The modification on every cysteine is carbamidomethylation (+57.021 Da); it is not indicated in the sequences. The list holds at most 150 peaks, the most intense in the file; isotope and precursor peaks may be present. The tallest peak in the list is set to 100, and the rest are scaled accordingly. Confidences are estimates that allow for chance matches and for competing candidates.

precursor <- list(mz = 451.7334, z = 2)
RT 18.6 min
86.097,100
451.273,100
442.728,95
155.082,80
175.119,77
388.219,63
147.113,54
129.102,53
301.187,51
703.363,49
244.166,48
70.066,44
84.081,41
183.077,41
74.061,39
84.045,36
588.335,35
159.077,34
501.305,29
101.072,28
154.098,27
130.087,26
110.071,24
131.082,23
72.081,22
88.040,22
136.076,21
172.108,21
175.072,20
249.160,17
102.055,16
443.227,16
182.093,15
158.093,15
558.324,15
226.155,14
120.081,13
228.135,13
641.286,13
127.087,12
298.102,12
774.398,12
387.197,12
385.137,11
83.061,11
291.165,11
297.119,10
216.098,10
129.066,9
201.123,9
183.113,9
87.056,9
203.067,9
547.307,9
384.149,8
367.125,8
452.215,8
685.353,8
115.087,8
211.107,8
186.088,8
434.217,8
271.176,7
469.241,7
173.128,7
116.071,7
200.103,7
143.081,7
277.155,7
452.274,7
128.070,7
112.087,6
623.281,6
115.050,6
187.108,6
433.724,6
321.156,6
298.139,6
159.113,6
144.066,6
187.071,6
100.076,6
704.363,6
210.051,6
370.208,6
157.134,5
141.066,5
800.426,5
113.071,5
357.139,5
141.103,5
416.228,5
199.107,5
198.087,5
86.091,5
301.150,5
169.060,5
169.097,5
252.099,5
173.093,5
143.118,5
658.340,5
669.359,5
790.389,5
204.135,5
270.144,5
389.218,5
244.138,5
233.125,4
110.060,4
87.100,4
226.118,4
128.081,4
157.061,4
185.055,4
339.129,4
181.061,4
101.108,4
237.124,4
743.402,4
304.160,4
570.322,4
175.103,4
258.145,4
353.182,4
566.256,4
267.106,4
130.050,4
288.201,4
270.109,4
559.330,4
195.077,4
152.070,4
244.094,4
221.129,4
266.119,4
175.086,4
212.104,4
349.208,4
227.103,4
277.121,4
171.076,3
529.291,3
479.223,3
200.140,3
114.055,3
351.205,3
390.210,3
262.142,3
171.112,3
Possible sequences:
1. QADSLSGPK	firm
Error: +1.9 ppm
Cleavages seen: 8 of 8
Organism: Caenorhabditis elegans
Observed mass: 901.452 Da
Residues the ladder does not order: none
Peak assignments: {"70.066": "imm P", "84.045": "imm Q-NH3", "84.081": "imm K-NH3", "86.097": "imm L/I", "87.100": "imm L/I M+1", "88.040": "imm D", "101.072": "a1", "101.108": "imm K", "127.087": "int. GP-CO", "129.102": "y1-H2O", "130.087": "y1-NH3", "147.113": "y1", "155.082": "int. GP", "159.077": "int. AD-CO", "172.108": "a2", "173.128": "int. SL-CO", "175.072": "int. DS-CO", "182.093": "b2-H2O", "183.077": "b2-NH3", "183.113": "int. SL-H2O", "185.055": "int. DS-H2O", "187.071": "int. AD", "200.103": "b2", "201.123": "int. SL", "203.067": "int. DS", "226.155": "y2-H2O", "244.166": "y2", "258.145": "int. LSG", "297.119": "b3-H2O", "298.102": "b3-NH3", "301.187": "y3", "370.208": "y4-H2O", "384.149": "b4-H2O", "385.137": "b4-NH3", "388.219": "y4", "442.728": "precursor-H2O²⁺", "443.227": "precursor-H2O²⁺ M+1", "501.305": "y5", "570.322": "y6-H2O", "588.335": "y6", "641.286": "b7-H2O", "685.353": "y7-H2O", "703.363": "y7", "704.363": "y7 M+1", "774.398": "y8"}

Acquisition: The study covers Caenorhabditis elegans and Homo sapiens. Cleavage enzyme: trypsin. Acquisition details: instrument Q Exactive HF, fragmentation HCD.